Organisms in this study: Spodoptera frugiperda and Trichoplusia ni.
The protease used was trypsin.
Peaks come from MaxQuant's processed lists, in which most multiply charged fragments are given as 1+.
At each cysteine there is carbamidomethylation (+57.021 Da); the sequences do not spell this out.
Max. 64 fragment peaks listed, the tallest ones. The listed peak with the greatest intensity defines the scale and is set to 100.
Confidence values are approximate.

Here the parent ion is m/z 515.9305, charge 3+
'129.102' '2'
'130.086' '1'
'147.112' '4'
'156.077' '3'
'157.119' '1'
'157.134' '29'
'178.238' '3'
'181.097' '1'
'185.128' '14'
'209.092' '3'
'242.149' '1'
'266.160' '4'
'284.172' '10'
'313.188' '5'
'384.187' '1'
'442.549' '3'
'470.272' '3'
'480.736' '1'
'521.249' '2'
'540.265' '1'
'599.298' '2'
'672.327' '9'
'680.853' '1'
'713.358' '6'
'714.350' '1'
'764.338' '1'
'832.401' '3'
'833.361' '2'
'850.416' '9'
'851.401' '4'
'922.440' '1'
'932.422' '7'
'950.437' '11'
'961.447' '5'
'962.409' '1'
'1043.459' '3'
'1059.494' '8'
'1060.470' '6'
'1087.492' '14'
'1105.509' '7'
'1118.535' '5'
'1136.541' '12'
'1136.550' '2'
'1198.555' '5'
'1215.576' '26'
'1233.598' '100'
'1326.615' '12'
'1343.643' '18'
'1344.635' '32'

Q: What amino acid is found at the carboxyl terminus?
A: Lysine, K.

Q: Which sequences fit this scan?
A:
#1 ALQPGTQHNESVHK: 99%

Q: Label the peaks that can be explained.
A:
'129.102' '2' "y1-H2O"
'130.086' '1' "y1-NH3"
'147.112' '4' "y1"
'156.077' '3' "none"
'157.119' '1' "none"
'157.134' '29' "a2"
'178.238' '3' "none"
'181.097' '1' "none"
'185.128' '14' "b2"
'209.092' '3' "none"
'242.149' '1' "internal LQ"
'266.160' '4' "y2-H2O"
'284.172' '10' "y2"
'313.188' '5' "b3"
'384.187' '1' "internal QPGT"
'442.549' '3' "none"
'470.272' '3' "y4"
'480.736' '1' "y8-H2O²⁺"
'521.249' '2' "internal PGTQH"
'540.265' '1' "y9²⁺"
'599.298' '2' "none"
'672.327' '9' "y12-H2O²⁺"
'680.853' '1' "none"
'713.358' '6' "y6"
'714.350' '1' "none"
'764.338' '1' "none"
'832.401' '3' "y7-H2O"
'833.361' '2' "none"
'850.416' '9' "y7"
'851.401' '4' "none"
'922.440' '1' "none"
'932.422' '7' "none"
'950.437' '11' "none"
'961.447' '5' "y8-NH3"
'962.409' '1' "none"
'1043.459' '3' "none"
'1059.494' '8' "b10-NH3"
'1060.470' '6' "none"
'1087.492' '14' "none"
'1105.509' '7' "none"
'1118.535' '5' "y10-H2O"
'1136.541' '12' "y10"
'1136.550' '2' "none"
'1198.555' '5' "none"
'1215.576' '26' "y11-H2O"
'1233.598' '100' "y11"
'1326.615' '12' "none"
'1343.643' '18' "y12-H2O"
'1344.635' '32' "y12-NH3"

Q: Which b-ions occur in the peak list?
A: b2 and b3.

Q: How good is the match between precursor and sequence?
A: Calculated m/z: 515.9305; error: +0.1 ppm.

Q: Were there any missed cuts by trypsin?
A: No.